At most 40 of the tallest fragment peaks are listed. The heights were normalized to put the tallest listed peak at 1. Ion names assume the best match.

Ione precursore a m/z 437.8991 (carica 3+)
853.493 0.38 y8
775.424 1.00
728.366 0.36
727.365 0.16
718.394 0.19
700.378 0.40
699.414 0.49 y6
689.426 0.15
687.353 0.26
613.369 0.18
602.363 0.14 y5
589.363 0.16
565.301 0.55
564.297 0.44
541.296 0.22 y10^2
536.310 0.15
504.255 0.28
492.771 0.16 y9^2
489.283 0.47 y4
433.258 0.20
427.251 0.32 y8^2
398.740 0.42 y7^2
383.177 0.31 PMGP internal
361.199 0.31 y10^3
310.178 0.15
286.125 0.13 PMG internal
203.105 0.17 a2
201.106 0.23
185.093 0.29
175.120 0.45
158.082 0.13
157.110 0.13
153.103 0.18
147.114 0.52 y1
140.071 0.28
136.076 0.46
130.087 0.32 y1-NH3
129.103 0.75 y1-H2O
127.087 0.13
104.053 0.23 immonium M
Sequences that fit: {"ETPMGPPLADRK": 0.99}
Modifications: none
Organism: Acididesulfobacillus acetoxydans
Order taken from the database: E1-T2, A9-R11

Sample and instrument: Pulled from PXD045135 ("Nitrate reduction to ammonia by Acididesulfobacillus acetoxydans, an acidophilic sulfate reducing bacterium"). Sample organism: Acididesulfobacillus acetoxydans. The sample: strain: DSM 29876; material: cells; medium: anoxic basal medium with glycerol and yeast extract; time: mid-exponential phase; treatment: nitrate as electron acceptor (20 mM nitrate). Proteolysis was carried out with trypsin. MS/MS on Orbitrap Exploris 480, fragmentation by HCD.